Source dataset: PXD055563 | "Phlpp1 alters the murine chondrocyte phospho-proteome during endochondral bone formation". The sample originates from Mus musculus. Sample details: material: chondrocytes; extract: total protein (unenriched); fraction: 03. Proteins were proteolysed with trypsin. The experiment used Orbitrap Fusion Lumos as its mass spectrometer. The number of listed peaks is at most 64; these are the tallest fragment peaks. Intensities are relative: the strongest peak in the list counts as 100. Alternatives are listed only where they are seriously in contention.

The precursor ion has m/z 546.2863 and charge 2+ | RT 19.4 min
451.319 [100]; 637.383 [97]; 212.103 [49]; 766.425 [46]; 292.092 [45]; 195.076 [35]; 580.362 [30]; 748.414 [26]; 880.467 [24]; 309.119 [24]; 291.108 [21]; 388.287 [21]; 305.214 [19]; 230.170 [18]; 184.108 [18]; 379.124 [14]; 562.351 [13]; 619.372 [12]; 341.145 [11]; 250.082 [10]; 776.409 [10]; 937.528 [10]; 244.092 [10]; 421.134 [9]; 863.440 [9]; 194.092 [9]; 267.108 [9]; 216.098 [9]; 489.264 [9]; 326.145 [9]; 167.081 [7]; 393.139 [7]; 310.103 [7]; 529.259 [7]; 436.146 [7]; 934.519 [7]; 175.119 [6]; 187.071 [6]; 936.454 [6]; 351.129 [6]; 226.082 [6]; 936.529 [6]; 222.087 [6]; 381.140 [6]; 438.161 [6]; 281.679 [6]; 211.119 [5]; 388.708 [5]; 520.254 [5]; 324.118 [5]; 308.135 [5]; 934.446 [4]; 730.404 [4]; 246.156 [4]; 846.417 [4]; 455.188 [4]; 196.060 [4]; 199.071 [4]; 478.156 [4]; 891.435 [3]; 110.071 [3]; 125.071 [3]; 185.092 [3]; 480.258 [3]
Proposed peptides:
* NPNEGEK(+304.21) | almost certain
Mods: a TMTpro tag on K7
Calculated monoisotopic mass: 1090.5579 Da
Bond coverage: 6 of 6
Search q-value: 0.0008
Neutral mass: 1090.558 Da
Fragment annotation: 451.32 -> y1, 637.38 -> y3, 212.10 -> b2, 766.43 -> y4, 195.08 -> b2-17, 580.36 -> y2, 748.41 -> y4-18, 880.47 -> y5, 309.12 -> b3-17, 305.21 -> tag ion, 184.11 -> a2, 562.35 -> y2-18, 619.37 -> y3-18, 341.15 -> int(PNE), 244.09 -> int(NE), 863.44 -> y5-17, 194.09 -> b2-18, 216.10 -> int(NE-28), 489.26 -> y6(2+), 326.15 -> b3, 187.07 -> int(EG), 226.08 -> int(NE-18), 438.16 -> b4-17, 308.14 -> b3-18, 455.19 -> b4, 480.26 -> y6-18(2+)